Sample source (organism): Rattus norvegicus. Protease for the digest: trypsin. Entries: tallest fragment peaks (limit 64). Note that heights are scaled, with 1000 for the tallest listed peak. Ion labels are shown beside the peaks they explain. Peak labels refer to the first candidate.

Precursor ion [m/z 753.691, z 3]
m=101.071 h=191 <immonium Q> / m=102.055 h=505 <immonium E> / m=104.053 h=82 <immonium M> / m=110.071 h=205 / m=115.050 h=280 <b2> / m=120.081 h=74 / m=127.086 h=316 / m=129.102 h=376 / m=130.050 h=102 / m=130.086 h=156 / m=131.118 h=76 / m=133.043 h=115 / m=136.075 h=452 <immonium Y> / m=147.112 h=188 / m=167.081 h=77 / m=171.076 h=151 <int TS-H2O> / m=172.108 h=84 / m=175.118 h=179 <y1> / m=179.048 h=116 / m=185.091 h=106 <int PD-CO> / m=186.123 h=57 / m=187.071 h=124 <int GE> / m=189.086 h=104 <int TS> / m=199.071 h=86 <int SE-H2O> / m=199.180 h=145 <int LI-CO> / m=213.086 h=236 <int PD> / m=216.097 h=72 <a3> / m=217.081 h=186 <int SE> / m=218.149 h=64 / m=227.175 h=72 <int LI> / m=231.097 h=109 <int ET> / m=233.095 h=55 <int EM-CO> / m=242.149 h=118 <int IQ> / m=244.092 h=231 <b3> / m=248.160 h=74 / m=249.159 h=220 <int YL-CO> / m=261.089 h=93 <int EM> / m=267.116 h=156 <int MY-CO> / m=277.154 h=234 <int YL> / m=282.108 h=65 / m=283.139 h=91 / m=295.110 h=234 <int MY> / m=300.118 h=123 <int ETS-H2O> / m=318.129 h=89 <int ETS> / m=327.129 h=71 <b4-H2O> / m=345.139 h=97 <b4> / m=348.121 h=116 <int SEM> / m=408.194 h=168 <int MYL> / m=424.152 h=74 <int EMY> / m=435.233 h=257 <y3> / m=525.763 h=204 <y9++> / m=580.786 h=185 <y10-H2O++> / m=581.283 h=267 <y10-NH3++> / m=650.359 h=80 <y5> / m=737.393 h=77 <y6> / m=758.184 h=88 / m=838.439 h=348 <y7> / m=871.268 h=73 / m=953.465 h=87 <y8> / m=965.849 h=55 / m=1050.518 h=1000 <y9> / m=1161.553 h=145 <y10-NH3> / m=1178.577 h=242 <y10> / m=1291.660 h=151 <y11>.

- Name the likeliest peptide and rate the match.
  GGETSEMYLIQPDTSSKPYR [0.99]

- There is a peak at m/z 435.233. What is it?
  The ion observed at m/z 435.233 is y3. It represents the last 3 residues (PYR), charge 1+.

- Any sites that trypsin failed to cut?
  Missed cleavages: none.

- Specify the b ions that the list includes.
  b2, b3 and b4.